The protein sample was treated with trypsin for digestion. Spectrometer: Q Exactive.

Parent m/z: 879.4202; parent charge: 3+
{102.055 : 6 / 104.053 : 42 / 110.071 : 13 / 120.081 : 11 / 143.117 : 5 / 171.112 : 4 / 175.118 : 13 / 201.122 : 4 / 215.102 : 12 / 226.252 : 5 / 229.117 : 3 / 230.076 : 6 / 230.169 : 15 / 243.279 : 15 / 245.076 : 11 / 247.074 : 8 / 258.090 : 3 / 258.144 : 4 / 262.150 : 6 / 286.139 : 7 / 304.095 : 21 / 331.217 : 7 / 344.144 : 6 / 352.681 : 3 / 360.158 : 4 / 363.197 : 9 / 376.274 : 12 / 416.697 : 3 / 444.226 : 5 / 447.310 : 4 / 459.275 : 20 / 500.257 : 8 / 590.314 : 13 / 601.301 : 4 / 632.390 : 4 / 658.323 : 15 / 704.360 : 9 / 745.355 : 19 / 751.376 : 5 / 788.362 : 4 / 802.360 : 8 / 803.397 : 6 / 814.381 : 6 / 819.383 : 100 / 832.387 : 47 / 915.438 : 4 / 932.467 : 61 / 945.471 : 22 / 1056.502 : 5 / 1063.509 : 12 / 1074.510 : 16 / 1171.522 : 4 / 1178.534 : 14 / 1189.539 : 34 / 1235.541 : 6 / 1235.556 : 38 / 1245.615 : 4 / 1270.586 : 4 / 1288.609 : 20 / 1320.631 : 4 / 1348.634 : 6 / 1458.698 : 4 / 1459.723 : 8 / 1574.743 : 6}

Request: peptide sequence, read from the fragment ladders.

Charge 3+ and m/z 879.4202 put the neutral mass of the precursor at 2635.239 Da.

The y ions, taken from the C-terminus, build up from water plus a proton (19.018):
y1 175.118: +156.100 = R
y2 262.150: +87.032 = S
y3 363.197: +101.047 = T
y4 500.257: +137.060 = H
y5 601.301: +101.044 = T
y6 658.323: +57.022 = G
y7 745.355: +87.032 = S
y8 832.387: +87.032 = S
y9 945.471: +113.084 = L/I
y10 1074.510: +129.039 = E
y11 1189.539: +115.029 = D
y12 1288.609: +99.070 = V
MH+ exceeds the last y ion by 1347.64, corresponding to a gap, left open

Start at 1.007 (a proton) and follow the b series from the N-terminus:
b1 331.217: +330.210 = T with the terminal +229.16
b2 459.275: +128.058 = Q
b3 590.314: +131.039 = M
b4 704.360: +114.046 = N
b5 819.383: +115.023 = D
b6 932.467: +113.084 = L/I
b7 1063.509: +131.042 = M
b8 1178.534: +115.025 = D
b9 1235.556: +57.022 = G
b10 1348.634: +113.078 = L/I

The matching peptide is [TMT6plex]-TQMNDLMDGLVDELSSGTHTSR; 2635.242 Da is its calculated mass. Note that the steps do not separate L from I.

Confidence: 0.99
Marked peaks: imm E (102.06); imm M (104.05); imm H (110.07); GL-CO internal (143.12); GL internal (171.11); y1 (175.12); LS internal (201.12); VD internal (215.10); DL internal (229.12); ND internal (230.08); whole tag (230.17); DE internal (245.08); MD internal (247.07); y2 (262.15); DGL internal (286.14); MDG internal (304.10); b1 (331.22); VDE internal (344.14); DLM internal (360.16); y3 (363.20); y8++ (416.70); b2 (459.28); y4 (500.26); b3 (590.31); y5 (601.30); y6 (658.32); b4 (704.36); y7 (745.36); b5-NH3 (802.36); y8-H2O (814.38); b5 (819.38); y8 (832.39); b6-NH3 (915.44); b6 (932.47); y9 (945.47); y10-H2O (1056.50); b7 (1063.51); y10 (1074.51); y11-H2O (1171.52); b8 (1178.53); y11 (1189.54); b9 (1235.56); y12-H2O (1270.59); y12 (1288.61); b10 (1348.63)